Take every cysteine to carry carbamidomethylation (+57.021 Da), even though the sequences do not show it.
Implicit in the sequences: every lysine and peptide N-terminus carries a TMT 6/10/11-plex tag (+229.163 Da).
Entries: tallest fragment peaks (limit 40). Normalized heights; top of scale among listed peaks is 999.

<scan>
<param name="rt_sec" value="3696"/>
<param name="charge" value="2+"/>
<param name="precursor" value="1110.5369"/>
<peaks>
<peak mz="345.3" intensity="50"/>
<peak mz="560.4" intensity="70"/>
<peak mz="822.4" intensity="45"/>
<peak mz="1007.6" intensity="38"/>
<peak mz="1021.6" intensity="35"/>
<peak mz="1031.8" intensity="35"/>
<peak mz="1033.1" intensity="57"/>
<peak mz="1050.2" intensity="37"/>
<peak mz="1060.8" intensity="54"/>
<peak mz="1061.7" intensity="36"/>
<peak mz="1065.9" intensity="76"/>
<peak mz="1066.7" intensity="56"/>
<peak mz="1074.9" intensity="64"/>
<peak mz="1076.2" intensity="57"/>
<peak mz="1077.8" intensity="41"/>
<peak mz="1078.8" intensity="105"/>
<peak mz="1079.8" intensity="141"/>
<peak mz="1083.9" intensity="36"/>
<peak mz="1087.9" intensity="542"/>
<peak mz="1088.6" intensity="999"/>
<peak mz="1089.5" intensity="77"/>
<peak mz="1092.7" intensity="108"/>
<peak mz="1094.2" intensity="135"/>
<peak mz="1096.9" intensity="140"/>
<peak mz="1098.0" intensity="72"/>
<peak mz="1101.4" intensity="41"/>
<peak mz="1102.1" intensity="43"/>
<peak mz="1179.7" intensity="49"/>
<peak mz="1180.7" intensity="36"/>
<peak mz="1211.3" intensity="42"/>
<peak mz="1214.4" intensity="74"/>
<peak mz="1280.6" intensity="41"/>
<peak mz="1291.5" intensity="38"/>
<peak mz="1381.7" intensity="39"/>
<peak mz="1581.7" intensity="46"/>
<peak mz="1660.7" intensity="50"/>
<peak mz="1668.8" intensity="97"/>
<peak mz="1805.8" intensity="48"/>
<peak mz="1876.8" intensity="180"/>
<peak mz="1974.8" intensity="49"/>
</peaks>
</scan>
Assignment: NAHSAT[Formyl]TWSGQYVGGAEAR 0.60 or NAHSATT[Formyl]WSGQYVGGAEAR 0.20 or NAHS[Formyl]ATTWSGQYVGGAEAR 0.05
The doubt is over which residue is modified.
Protein match: Streptavidin (P22629)
Taxon: Streptomyces avidinii
Precursor neutral mass: 2219.059 Da
Interpreted peaks, taking the likeliest candidate: [(1876.8, "y18"), (1094.2, "y11"), (1668.8, "y16"), (560.4, "y6"), (1660.7, "b13"), (1974.8, "b17"), (1805.8, "y17"), (1581.7, "y15"), (1101.4, "precursor-H2O++"), (1280.6, "y12"), (1007.6, "y10")]

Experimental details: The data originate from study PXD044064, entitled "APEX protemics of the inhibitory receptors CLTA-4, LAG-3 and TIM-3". organism=Mus musculus. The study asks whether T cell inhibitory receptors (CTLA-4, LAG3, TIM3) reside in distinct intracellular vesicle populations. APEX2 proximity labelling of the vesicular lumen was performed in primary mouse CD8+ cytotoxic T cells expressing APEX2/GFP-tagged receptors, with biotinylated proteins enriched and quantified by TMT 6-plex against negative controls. Digest: trypsin. The mass spectrometer used was Orbitrap Fusion, with CID as the fragmentation method. The fragment scans are low resolution (about ±0.5 m/z).